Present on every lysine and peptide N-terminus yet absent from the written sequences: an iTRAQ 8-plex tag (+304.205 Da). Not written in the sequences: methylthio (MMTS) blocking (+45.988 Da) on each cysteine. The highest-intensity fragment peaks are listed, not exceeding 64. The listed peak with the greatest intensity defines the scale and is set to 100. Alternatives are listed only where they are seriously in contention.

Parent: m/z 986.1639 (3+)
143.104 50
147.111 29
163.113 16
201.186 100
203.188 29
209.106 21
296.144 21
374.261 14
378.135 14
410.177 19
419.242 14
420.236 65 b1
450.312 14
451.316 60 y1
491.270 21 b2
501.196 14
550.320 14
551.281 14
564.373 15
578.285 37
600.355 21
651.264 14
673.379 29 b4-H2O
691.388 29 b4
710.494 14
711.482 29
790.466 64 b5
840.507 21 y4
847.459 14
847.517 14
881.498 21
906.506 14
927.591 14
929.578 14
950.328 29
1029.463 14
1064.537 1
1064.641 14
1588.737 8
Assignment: DASIVGFFDDSFSEAHSEFLK (good, 90%)
Calculated mass: 2955.4752 Da
Precursor error: -1.8 ppm
Cleavages seen: 6 of 20
Taxon: Homo sapiens
Order not fixed by the main ion series: S3-I4, G6-S17, E18-L20

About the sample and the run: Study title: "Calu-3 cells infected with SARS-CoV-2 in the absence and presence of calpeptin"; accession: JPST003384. Taxon: Homo sapiens. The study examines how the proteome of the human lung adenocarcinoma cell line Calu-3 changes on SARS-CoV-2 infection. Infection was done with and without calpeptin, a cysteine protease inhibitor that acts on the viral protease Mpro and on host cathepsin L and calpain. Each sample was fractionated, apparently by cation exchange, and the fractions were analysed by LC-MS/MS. Conditions of this sample: strain: Calu-3; material: cells. Cleavage enzyme: trypsin. Instrument for these spectra: TripleTOF 5600.